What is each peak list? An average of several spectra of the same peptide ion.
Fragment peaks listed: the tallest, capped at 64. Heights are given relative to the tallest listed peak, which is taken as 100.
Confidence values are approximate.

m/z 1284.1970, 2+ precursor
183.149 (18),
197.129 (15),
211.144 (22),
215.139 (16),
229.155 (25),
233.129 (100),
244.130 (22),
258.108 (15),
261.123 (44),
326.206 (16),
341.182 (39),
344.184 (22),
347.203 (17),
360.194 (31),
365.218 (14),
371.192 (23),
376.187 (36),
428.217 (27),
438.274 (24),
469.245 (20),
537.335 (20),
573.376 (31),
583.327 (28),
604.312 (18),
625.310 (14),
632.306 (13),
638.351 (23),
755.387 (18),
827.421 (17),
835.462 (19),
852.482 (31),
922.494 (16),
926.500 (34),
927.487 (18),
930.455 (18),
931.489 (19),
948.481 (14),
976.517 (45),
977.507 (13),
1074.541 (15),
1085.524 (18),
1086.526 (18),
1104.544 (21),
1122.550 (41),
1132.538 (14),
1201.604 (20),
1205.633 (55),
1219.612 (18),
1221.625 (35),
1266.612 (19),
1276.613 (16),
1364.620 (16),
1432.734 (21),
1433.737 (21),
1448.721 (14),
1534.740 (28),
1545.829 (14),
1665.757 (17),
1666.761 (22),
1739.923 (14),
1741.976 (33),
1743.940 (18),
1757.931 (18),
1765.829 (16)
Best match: [Propionamide]-LQESSPLPVLGAVPWSFDLIATR
Posterior probability: 90%
Modified residues: propionamide on the N-terminus
Elemental formula: C119H187N29O34
Theoretical neutral mass: 2566.3795 Da
Backbone bonds with an ion: 9 of 22
From protein: Phosphate acetyltransferase (pta, P0A9M8)
Residues: 209-231
Species: Escherichia coli
Stretches of unproven order: L1-S5, P6-L7, P8-V9, G11-V13, P14-W15, F17-D18, A21-R23
Labelled peaks: y(3) 347.20, y(5) 573.38, y(7) 835.46, y(8) 922.49, y(18)(2+) 976.52, y(10) 1205.63, y(13) 1432.73, y(13) isotope 1433.74, y(14) 1545.83, y(16) 1741.98

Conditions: The biological source of the sample is Escherichia coli. Precursors were fragmented using HCD.